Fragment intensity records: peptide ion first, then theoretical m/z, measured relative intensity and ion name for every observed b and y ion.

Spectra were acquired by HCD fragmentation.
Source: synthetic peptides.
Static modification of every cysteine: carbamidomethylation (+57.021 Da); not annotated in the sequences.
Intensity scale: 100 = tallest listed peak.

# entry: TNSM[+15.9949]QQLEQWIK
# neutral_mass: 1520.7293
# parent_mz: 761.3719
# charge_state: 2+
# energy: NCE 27
# m/z	abundance (%)	ion
147.113	77	y1
216.098	71	b2
260.197	60	y2
303.130	27	b3
446.276	72	y3
450.165	24	b4
536.793	7	y8++
574.335	69	y4
578.224	14	b5
610.311	24	y9++
653.827	58	y10++
703.377	100	y5
706.282	16	b6
710.848	10	y11++
816.461	89	y6
819.367	15	b7
944.520	65	y7
948.409	10	b8
1072.579	70	y8
1076.468	14	b9
1219.614	26	y9
1262.547	9	b10
1306.646	47	y10
1375.631	6	b11

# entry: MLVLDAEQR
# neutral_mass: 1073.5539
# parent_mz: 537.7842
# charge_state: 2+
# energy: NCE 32
# m/z	abundance (%)	ion
175.119	7	y1
245.132	100	b2
303.178	16	y2
344.200	25	b3
366.188	2	y6++
415.722	1	y7++
432.220	5	y3
503.257	39	y4
618.284	64	y5
731.368	95	y6
830.437	99	y7
943.521	15	y8

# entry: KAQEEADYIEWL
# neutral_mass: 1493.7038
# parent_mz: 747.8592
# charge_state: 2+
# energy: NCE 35
# m/z	abundance (%)	ion
132.102	25	y1
200.139	5	b2
318.181	91	y2
328.198	13	b3
386.677	3	b7++
447.224	2	y3
457.241	12	b4
468.209	2	b8++
586.283	17	b5
657.320	23	b6
682.312	2	b11++
772.347	76	b7
935.411	100	b8
1048.495	48	b9
1177.537	70	b10

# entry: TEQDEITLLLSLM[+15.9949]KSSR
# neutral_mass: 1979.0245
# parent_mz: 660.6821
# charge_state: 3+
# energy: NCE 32
# m/z	abundance (%)	ion
175.119	32	y1
231.098	100	b2
262.151	11	y2
312.660	2	y5++
349.183	19	y3
359.156	12	b3
369.202	5	y6++
412.718	18	y7++
469.260	25	y8++
474.183	7	b4
477.278	18	y4
525.802	37	y9++
582.344	28	y10++
603.226	5	b5
624.313	21	y5
632.868	93	y11++
689.410	35	y12++
737.397	25	y6
753.932	39	y13++
811.445	75	y14++
824.429	81	y7
875.474	77	y15++
937.514	65	y8
939.996	11	y16++
1050.598	37	y9
1163.682	18	y10
1264.729	25	y11
1377.813	4	y12

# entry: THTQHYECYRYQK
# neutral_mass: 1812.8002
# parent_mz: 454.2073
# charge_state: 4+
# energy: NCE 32
# m/z	abundance (%)	ion
147.113	36	y1
239.114	100	b2
275.171	8	y2
303.143	27	b5++
340.162	16	b3
449.196	8	b7++
449.536	12	y9+++
459.219	28	y6++
459.532	14	b10+++
468.220	17	b4
513.886	16	b11+++
523.740	51	y7++
525.905	36	y11+++
556.572	13	b12+++
571.591	17	y12+++
594.336	9	y4
605.279	98	b5
673.801	64	y9++
757.399	17	y5
788.354	8	y11++
917.430	34	y6
1046.472	22	y7
1209.536	8	y8

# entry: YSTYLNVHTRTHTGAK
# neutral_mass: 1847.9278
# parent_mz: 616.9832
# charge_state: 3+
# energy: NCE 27
# m/z	abundance (%)	ion
147.113	10	y1
251.103	23	b2
275.171	3	y3
352.150	3	b3
376.219	3	y4
504.770	5	y9++
554.305	7	y10++
611.326	32	y11++
667.868	51	y12++
749.400	53	y13++
799.924	100	y14++
843.440	74	y15++
1008.533	4	y9

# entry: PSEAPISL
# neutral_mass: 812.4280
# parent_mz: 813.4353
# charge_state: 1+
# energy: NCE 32
# m/z	abundance (%)	ion
185.092	21	b2
219.134	13	y2
314.135	45	b3
332.218	4	y3
385.172	81	b4
429.271	100	y4
482.225	35	b5
500.308	15	y5
595.309	19	b6
682.341	11	b7

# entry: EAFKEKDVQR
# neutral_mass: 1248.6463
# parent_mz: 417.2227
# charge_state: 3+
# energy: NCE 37
# m/z	abundance (%)	ion
175.119	45	y1
303.178	44	y2
402.246	82	y3
451.756	32	y7++
517.273	100	y4
525.291	16	y8++
645.368	47	y5
774.410	68	y6
902.505	7	y7

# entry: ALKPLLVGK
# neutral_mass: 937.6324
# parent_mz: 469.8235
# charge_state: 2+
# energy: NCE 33
# m/z	abundance (%)	ion
147.113	28	y1
185.128	2	b2
204.134	51	y2
303.203	35	y3
313.223	26	b3
313.715	7	y6++
410.276	2	b4
416.287	20	y4
523.360	13	b5
529.371	7	y5
626.424	100	y6
636.444	20	b6
735.513	8	b7
792.534	2	b8

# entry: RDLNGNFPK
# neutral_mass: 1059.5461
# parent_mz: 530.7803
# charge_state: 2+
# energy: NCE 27
# m/z	abundance (%)	ion
147.113	27	y1
244.166	100	y2
272.135	5	b2
335.667	3	b6++
385.219	2	b3
391.234	11	y3
409.201	6	b7++
457.728	2	b8++
499.262	8	b4
556.284	4	b5
562.298	5	y5
670.327	41	b6
676.341	1	y6
817.395	89	b7
904.452	3	y8
914.448	6	b8